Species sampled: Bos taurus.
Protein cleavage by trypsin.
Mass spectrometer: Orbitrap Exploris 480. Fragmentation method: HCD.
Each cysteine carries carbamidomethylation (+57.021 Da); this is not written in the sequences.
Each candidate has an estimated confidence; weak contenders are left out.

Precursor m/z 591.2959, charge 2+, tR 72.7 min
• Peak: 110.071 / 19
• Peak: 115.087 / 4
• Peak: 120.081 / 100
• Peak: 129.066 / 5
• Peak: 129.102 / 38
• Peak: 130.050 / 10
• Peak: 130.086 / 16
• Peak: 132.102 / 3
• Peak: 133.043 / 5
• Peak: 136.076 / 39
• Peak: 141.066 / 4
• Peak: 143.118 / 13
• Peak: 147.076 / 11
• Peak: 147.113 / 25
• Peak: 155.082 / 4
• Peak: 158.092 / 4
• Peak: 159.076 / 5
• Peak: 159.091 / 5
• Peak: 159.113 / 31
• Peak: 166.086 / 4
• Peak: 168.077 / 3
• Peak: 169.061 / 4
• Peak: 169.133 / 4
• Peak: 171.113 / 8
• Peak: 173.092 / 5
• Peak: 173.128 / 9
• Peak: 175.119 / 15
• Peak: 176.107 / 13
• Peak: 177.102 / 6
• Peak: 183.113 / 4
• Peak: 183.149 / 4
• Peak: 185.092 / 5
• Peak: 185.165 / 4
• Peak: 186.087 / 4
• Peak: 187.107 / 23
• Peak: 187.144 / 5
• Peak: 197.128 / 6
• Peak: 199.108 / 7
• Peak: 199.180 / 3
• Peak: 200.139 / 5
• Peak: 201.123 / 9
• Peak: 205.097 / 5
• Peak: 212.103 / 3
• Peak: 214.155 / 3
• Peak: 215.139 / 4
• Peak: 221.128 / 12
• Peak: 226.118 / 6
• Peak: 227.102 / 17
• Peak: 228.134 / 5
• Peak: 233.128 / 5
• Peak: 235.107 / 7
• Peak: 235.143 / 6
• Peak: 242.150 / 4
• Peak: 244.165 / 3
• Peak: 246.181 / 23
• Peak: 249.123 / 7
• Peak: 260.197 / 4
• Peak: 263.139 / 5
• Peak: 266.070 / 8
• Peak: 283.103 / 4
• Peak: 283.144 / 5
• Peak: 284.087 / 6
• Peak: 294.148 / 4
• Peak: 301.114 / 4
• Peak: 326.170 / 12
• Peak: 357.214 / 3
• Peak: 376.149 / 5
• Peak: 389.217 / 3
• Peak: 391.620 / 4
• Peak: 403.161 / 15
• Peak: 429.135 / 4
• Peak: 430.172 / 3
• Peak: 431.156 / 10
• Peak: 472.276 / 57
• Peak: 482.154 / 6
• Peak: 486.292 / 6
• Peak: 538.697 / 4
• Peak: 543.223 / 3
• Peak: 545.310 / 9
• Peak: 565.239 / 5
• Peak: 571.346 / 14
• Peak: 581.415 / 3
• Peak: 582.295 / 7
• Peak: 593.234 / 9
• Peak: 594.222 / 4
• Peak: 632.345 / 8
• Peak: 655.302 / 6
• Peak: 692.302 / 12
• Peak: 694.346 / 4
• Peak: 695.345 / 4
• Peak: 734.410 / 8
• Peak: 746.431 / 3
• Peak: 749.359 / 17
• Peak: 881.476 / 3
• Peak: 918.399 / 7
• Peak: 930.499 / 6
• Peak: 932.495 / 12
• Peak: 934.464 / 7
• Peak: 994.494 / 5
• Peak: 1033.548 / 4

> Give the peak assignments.
| m/z | ion |
|---|---|
| 147.113 | y1 |
| 246.181 | y2 |
| 472.276 | y4 |
| 571.346 | y5 |
| 734.410 | y6 |
| 881.476 | y7 |
| 186.087 | b2 |
| 301.114 | b3 |
| 129.102 | y1-H2O |
| 130.086 | y1-NH3 |
| 357.214 | y3-H2O |
| 168.077 | b2-H2O |
| 169.061 | b2-NH3 |
| 283.103 | b3-H2O |
| 284.087 | b3-NH3 |
| 430.172 | b4-H2O |
| 431.156 | b4-NH3 |
| 593.234 | b5-H2O |
| 594.222 | b5-NH3 |
| 692.302 | b6-H2O |
| 918.399 | b8-H2O |
| 158.092 | a2 |
| 582.295 | precursor-H2O++ |
| 326.170 | int(VPE) |
| 120.081 | Imm-F |
| 136.076 | Imm-Y |

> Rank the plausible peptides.
QGDFYVPEVK (99%)

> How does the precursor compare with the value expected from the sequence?
Taking 591.2955 as the calculated m/z, the error equals +0.7 ppm.

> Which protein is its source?
Testis expressed 264 (TEX264, Q32L30), residues 187 to 196.